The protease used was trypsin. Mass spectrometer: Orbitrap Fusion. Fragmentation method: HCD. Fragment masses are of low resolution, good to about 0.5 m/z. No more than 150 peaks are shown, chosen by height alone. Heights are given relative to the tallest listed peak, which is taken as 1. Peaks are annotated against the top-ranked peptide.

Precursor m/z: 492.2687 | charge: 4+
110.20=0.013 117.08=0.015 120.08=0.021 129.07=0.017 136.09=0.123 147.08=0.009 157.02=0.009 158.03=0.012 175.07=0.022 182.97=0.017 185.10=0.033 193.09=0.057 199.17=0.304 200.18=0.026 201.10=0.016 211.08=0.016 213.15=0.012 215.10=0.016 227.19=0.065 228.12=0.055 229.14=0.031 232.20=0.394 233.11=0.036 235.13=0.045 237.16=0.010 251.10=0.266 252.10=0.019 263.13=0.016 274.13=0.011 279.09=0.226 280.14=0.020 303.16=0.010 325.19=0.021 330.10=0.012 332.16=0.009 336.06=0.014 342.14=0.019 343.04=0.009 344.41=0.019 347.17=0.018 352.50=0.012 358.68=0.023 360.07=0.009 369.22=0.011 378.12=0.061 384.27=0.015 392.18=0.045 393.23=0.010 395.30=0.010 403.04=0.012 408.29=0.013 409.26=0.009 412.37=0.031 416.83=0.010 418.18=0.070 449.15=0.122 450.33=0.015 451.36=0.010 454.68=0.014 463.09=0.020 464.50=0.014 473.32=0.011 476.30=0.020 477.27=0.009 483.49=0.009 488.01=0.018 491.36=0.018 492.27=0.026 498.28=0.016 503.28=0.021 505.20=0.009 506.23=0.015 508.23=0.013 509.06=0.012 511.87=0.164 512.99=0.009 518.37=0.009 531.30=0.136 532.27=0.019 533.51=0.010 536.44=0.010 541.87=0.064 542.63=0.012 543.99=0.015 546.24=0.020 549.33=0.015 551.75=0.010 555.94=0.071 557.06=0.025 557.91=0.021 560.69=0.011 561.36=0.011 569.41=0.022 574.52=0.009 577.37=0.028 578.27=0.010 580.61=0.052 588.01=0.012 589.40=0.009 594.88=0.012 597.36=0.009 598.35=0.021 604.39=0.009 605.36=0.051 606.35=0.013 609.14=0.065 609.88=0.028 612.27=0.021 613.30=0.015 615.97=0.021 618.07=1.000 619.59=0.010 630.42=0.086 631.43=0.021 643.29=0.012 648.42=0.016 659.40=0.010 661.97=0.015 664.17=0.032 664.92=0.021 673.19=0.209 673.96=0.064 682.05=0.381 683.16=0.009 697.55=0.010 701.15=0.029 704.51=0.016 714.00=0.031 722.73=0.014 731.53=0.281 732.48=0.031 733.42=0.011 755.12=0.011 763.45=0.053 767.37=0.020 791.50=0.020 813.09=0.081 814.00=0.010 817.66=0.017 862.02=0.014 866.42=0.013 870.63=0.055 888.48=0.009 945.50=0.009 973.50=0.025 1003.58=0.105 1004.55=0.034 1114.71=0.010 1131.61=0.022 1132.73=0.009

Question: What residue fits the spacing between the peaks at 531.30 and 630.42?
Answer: For a gap of 99.12, the match is valine (V), with residue mass 99.07.

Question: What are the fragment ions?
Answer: 136.09 [imm. Y] | 175.07 [y1] | 199.17 [a2] | 227.19 [b2] | 232.20 [y2] | 418.18 [y4] | 511.87 [y9++] | 531.30 [y5] | 532.27 [y5 M+1] | 569.41 [y10++] | 618.07 [y11++] | 630.42 [y6] | 631.43 [y6 M+1] | 673.19 [y12-H2O++ or y12-NH3++] | 682.05 [y12++] | 731.53 [y13++] | 767.37 [y7] | 813.09 [y14++] | 870.63 [y15++]

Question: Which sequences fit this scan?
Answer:
1) LLDYVQPDRVHVLADGR (0.99)

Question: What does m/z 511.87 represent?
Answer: The annotation at m/z 511.87 is y9++, which stands for the last 9 residues (RVHVLADGR), charge 2+.